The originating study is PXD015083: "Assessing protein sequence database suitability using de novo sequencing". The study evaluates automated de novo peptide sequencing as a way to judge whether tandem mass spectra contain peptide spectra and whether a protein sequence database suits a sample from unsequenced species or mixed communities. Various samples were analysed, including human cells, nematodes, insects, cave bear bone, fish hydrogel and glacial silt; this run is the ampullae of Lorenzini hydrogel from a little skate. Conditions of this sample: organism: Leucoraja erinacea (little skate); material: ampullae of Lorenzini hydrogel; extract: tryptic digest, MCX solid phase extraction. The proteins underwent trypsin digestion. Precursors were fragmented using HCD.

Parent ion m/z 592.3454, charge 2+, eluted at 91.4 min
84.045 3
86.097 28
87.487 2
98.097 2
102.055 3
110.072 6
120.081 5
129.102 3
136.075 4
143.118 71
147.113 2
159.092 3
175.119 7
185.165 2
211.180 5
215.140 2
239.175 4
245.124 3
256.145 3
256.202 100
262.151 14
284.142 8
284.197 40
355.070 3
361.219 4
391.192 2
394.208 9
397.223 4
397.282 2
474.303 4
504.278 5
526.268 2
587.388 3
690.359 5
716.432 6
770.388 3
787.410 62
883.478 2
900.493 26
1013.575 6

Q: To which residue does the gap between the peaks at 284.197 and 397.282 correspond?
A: Observed difference: 113.085. Matching residue: leucine or isoleucine (L/I). Residue mass: 113.084.

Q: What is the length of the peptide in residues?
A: 9 residues.

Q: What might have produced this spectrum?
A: [Carbamidomethyl]-LLLPWLESR
Posterior probability: 0.85
Alternative assignments: something else, probability 0.15

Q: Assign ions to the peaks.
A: {"84.045": "imm(E-H2O)", "86.097": "imm(L/I)", "102.055": "imm(E)", "143.118": "a1", "159.092": "imm(W)", "175.119": "y1", "245.124": "y2-NH3", "256.202": "a2", "262.151": "y2", "284.197": "b2", "391.192": "y3", "394.208": "y6++", "397.223": "internal-LPW", "397.282": "b3", "504.278": "y4", "526.268": "internal-PWLE", "690.359": "y5", "770.388": "y6-NH3", "787.410": "y6", "900.493": "y7", "1013.575": "y8"}

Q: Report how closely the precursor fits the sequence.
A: A theoretical m/z of 592.3453 puts the error at +0.1 ppm.

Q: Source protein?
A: Clathrin heavy chain (CLTCL1, A0A452TLJ6, Ursus maritimus), residues 857 to 865; number of other genes with the same peptide: 1.

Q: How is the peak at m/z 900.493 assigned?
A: That peak, m/z 900.493, is y7: the last 7 residues (LPWLESR), charge 1+.

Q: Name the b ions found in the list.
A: b2 and b3.